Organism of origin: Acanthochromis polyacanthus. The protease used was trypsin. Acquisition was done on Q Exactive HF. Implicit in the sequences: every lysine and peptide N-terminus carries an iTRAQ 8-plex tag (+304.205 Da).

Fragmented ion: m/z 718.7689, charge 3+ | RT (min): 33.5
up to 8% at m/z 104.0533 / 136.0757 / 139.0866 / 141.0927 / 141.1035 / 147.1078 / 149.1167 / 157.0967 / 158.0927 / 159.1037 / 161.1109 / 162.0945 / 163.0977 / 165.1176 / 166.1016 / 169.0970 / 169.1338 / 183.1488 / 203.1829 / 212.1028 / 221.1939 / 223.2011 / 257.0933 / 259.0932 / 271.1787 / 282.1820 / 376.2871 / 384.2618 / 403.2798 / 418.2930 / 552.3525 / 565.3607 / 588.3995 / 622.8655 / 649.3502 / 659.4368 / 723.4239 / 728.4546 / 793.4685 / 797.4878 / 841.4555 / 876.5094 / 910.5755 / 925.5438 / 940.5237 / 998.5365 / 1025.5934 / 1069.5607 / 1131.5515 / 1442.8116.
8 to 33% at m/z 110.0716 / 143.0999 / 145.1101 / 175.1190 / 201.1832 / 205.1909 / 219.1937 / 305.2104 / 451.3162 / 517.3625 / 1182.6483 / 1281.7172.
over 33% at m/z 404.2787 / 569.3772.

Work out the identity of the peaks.
y5 at 569.3772, b1 at 404.2787, y1 at 175.1190, b2 at 517.3625, intact tag at 305.2104, a1 at 376.2871, int(PA-CO) at 141.1035, y5-NH3 at 552.3525, y8 at 910.5755, b12 2+ at 793.4685, int(PAL) at 282.1820, b9 2+ at 622.8655, b15-NH3 2+ at 925.5438, y2-NH3 at 271.1787, y1-NH3 at 158.0927, y9 at 1025.5934, b4 at 659.4368, b3 at 588.3995, y3-NH3 at 384.2618, int(PA) at 169.0970, y7 at 797.4878, b8 2+ at 565.3607

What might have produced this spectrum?
VIAATNRVDILDPALLR (confidence 99%)